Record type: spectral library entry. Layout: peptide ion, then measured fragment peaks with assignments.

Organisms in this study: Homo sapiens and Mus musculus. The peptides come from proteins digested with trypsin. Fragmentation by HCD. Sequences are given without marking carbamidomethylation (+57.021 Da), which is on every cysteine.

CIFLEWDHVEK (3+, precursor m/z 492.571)
110.071 6 imm(H)
120.081 30 imm(F)
129.102 10 y1-H2O
130.065 2
130.086 11 y1-NH3
133.043 7 a1
136.076 17
141.066 2
141.102 4
147.113 19 y1
155.118 3
156.102 2
159.076 15
159.092 5 imm(W)
161.038 4
169.133 3
175.119 2
183.113 8
187.071 4
201.123 100
215.139 3
217.137 2
229.120 16
233.165 17
246.127 34 a2
260.106 13
260.197 3
261.160 7
266.149 2
274.121 5 b2
278.115 3
310.176 11
315.144 2
322.153 3
375.213 2
378.181 2
391.197 3
407.265 4
421.190 2 b3
446.185 8
462.714 4 y7-H2O++
496.256 16
512.283 4 y4
520.347 2
528.258 3 y8++
538.254 2
601.796 2 y9++
606.305 5
607.290 11
624.314 13
627.306 4 y5
634.398 5
667.279 3
720.316 2
738.329 2
755.354 47
796.337 2
797.458 9
813.387 9 y6
878.427 3
924.417 3 y7-H2O
942.430 14 y7
1055.515 5 y8
1056.497 3
Certainty: 0.99

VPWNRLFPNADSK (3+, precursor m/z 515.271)
110.071 26
115.086 13
120.080 56 imm(F)
125.071 13
129.066 10
129.102 91 y1-H2O
130.086 37 y1-NH3
136.075 91
143.118 18
147.113 63 y1
157.133 78
159.091 18 imm(W)
169.134 18 a2
171.113 12
173.128 52
175.119 42
185.129 27
185.164 13
197.128 16 b2
201.125 20
212.103 17
216.097 13
216.135 18 y2-H2O
221.127 12
226.081 10
234.144 100 y2
277.645 10
306.158 10
316.154 16 y6++
320.189 12
349.171 13 y3
393.723 35
398.166 39 int. PNAD
407.722 22
482.248 74 y12+++
505.786 11 b8++
506.286 17
534.254 13 y5
564.246 19
572.277 58
581.304 29 y10++
606.304 38
628.354 12
631.306 51 y6
665.841 17 y11-NH3++
667.364 16 int. PWNRL
671.855 11
674.345 92 y11++
678.872 30
685.362 35
693.288 29
706.369 11
707.386 11
714.366 15 y12-NH3++
717.380 16
718.394 11
722.869 90 y12++
786.435 11
814.432 78 int. PWNRLF
913.499 10 b7
928.458 14
1114.536 30
1211.611 28
1212.592 13
Certainty: 0.99

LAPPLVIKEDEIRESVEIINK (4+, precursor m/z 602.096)
120.081 5
129.102 37 y1-H2O
130.086 8 y1-NH3
136.075 16
141.102 8 int. AP-CO
147.113 16 y1
157.133 66 a2
169.098 5 int. AP
183.149 11 int. PL-CO
185.128 40 b2
199.181 7
200.103 6
211.144 11 int. PL
226.118 14
235.144 17
244.129 9 y2-NH3
261.156 31 y2
263.138 8
310.212 9 int. PLV
374.239 8 y3
407.265 12 int. PPLV
487.323 5 y4
520.349 9 int. PPLVI
531.803 10 y18++++
532.055 11 y18++++ 13C
551.814 5
552.060 6
556.067 73 y19++++
556.316 73 y19++++ 13C
571.306 6
578.981 9
638.691 5 y16+++
665.371 9 y11++
676.387 9 y17+++
687.375 6
708.736 50 y18+++
722.884 9 y12++
735.417 7
735.739 5
741.085 100 y19+++
768.919 5
769.424 6
770.431 14
770.933 15
783.052 5
787.407 16 y13++
803.444 5
819.444 8
826.409 7
834.451 7
851.455 14 y14++
864.434 5
867.967 49
875.986 9
888.114 8
907.998 15 y15++
924.509 43
957.527 14 y16++
981.049 18
1004.551 9
1014.067 7 y17++
1038.085 5
1038.567 13
1062.606 17 y18++
Certainty: 0.99